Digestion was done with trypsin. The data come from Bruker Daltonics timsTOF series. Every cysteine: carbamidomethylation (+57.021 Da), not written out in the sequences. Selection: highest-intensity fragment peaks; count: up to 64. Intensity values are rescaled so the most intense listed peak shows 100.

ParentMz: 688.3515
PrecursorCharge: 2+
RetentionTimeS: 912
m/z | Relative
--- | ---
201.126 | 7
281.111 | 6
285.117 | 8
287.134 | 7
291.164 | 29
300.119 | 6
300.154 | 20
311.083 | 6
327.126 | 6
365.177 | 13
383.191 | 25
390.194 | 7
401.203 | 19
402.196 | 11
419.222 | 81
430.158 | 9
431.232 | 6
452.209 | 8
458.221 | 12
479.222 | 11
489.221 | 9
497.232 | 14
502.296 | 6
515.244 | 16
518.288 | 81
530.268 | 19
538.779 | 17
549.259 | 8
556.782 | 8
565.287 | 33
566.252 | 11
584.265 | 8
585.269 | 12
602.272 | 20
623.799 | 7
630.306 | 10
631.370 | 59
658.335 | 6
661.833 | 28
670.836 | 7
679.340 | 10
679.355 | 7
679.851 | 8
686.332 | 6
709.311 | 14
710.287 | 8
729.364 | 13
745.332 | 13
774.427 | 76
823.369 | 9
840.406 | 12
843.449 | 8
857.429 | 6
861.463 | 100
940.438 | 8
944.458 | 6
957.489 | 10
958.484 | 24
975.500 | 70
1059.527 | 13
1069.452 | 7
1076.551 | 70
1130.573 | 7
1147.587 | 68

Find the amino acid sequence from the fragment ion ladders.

The neutral mass is 1374.688 Da for the 2+ precursor at m/z 688.3515.

Beginning at water plus a proton (19.018), read the y ions from the C-terminus:
y ion 291.164: +272.146 = residues not identified by this step
y ion 419.222: +128.058 = Q
y ion 518.288: +99.066 = V
y ion 631.370: +113.082 = L/I
y ion 774.427: +143.057 = E(+14.02)
y ion 861.463: +87.036 = S
y ion 975.500: +114.037 = N
y ion 1076.551: +101.051 = T
y ion 1147.587: +71.036 = A
End of the y ladder to MH+: 228.11 = maybe D + L/I, or E + V, or M + P; order not shown

The b ions, taken from the N-terminus, build up from a proton (1.007):
b ion 300.154: +299.147 = maybe L/I + W; order not shown
b ion 401.203: +101.049 = T
b ion 515.244: +114.041 = N
b ion 602.272: +87.028 = S
b ion 745.332: +143.060 = E(+14.02)
b ion 957.489: +212.157 = maybe L/I + V; order not shown

That gives <gap 228.11>ATNSE[+14.0157]LVQ<gap 272.146>; these steps do not settle the rest. Leu and Ile weigh the same, so both are written L.

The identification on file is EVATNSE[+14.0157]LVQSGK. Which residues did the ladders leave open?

- EV: calculated 228.111, observed 228.11
- SGK: calculated 272.148, observed 272.146
Its calculated mass is 1374.699 Da, and the precursor gives 1374.688.

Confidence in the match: 90%
Identified fragments:
201.13	a2
287.13	int ATN
291.16	y3
300.15	b3
383.19	b4-H2O
401.20	b4
402.20	y4-NH3
419.22	y4
431.23	y8(2+)
458.22	int NSE[+14.0157]L
497.23	b5-H2O
515.24	b5
518.29	y5
530.27	y10-NH3(2+)
538.78	y10(2+)
565.29	y11-H2O(2+)
584.27	b6-H2O
602.27	b6
631.37	y6
679.36	precursor-H2O(2+)
679.85	precursor-NH3(2+)
745.33	b7
774.43	y7
840.41	b8-H2O
843.45	y8-H2O
861.46	y8
940.44	b9-NH3
957.49	b9
958.48	y9-NH3
975.50	y9
1059.53	y10-NH3
1076.55	y10
1130.57	y11-NH3
1147.59	y11